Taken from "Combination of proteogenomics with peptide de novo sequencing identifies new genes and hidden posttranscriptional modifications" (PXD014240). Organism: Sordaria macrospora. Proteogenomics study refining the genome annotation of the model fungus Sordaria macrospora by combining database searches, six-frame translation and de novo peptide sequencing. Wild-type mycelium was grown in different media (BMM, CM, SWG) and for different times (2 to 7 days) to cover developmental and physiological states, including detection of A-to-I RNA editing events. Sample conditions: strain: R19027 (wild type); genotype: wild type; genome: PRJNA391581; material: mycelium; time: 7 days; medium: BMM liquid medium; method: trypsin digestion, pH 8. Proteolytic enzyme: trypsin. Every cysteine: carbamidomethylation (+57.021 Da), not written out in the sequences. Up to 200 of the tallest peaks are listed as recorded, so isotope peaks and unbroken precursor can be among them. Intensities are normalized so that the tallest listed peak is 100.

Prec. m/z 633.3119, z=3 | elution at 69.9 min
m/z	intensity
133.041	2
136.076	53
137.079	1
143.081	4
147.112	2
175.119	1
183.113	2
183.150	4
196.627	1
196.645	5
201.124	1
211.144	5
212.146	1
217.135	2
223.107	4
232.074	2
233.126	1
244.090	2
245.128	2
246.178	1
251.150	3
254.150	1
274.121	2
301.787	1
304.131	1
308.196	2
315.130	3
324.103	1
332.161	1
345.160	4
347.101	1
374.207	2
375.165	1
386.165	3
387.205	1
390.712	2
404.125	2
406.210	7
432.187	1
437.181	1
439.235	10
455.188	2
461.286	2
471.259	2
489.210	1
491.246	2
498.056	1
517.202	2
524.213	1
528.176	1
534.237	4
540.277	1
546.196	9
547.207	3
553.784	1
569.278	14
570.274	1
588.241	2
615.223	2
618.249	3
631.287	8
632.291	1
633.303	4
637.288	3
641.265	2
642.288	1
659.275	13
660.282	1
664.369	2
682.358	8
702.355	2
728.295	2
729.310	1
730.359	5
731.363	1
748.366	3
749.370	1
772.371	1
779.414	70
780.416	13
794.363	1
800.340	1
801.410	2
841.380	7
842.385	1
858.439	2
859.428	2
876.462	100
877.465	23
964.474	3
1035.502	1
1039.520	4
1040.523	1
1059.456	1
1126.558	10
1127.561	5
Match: AAGDACIISYPPLYCVK (almost certain)
Modifications: only the fixed ones
Bond coverage: 14 of 16
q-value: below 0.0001
Source protein: SPRY domain-containing protein (SMACR_00196, A0A8S9A6K9)
Position in protein: 298-314
Taxon: Sordaria macrospora
Neutral mass: 1896.914 Da
Marked peaks: 147.112: y1, 246.178: y2, 406.210: y3, 569.278: y4, 682.358: y5, 779.414: y6, 876.462: y7, 1039.520: y8, 1126.558: y9, 143.081: b2, 315.130: b4, 386.165: b5, 546.196: b6, 659.275: b7, 772.371: b8, 859.428: y7-NH3, 748.366: y12-NH3++, 641.265: b7-H2O, 841.380: b9-H2O, 631.287: a7, 183.113: internal IS-H2O, 183.150: internal PL-CO, 201.124: internal IS, 211.144: internal PL, 232.074: internal AC, 244.090: internal AGD, 274.121: internal CI, 308.196: internal PPL, 345.160: internal ACI, 347.101: internal DAC, 374.207: internal PLY, 387.205: internal CII, 404.125: internal GDAC, 437.181: internal LYC, 471.259: internal YPPL, 534.237: internal PLYC, 633.303: internal PLYCV, 730.359: internal PPLYCV, 133.041: Imm-C(cam), 136.076: Imm-Y, 137.079: Imm-Y M+1, 212.146: internal PL M+1, 632.291: a7 M+1, 660.282: b7 M+1, 731.363: internal PPLYCV M+1, 780.416: y6 M+1, 842.385: b9-H2O M+1, 877.465: y7 M+1, 1040.523: y8 M+1, 1127.561: y9 M+1